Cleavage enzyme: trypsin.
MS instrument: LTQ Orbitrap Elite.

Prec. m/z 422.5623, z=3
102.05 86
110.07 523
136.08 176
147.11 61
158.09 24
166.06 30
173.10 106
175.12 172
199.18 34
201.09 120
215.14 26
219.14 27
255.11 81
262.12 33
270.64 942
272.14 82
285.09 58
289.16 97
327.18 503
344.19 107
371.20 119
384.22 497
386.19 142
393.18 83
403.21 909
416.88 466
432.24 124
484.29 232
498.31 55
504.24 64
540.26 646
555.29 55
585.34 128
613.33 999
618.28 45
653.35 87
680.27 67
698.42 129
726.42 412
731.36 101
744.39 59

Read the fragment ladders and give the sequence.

The precursor at m/z 422.5623 with charge 3+ has a neutral mass of 1264.665 Da.

y series read C-terminus first; origin at water plus a proton (19.018):
y1 175.12: +156.10 = R
y2 289.16: +114.04 = N
y3 403.21: +114.05 = N
y4 540.26: +137.05 = H
y5 653.35: +113.09 = L/I
Going from the last y ion to the whole peptide (MH+): 612.32 = an unassigned stretch

b ladder, read from the N-terminal end, beginning with a proton (1.007):
b2 272.14: +271.13 = a gap that could be D + R
b3 371.20: +99.06 = V
b4 484.29: +113.09 = L/I
b5 613.33: +129.04 = E
b6 726.42: +113.09 = L/I

Together the steps give [271.13 Da]VLELHNNR, with each open stretch written as its mass. L is written for L/I.

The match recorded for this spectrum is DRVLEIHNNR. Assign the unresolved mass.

Gap 271.13 -> DR (271.128)
Calculated mass 1264.664 Da; observed 1264.665 Da.

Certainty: firm
Annotated peaks: 102.05 [immonium E], 110.07 [immonium H], 158.09 [y1-NH3+], 175.12 [y1+], 255.11 [b2-NH3+], 262.12 [y4-NH3++], 270.64 [y4++], 272.14 [b2+], 289.16 [y2+], 327.18 [y5++], 371.20 [b3+], 384.22 [y9+++], 403.21 [y3+], 416.88 [parent-NH3+++], 432.24 [b7++], 484.29 [b4+], 540.26 [y4+], 585.34 [a5+], 613.33 [b5+], 653.35 [y5+], 698.42 [a6+], 726.42 [b6+]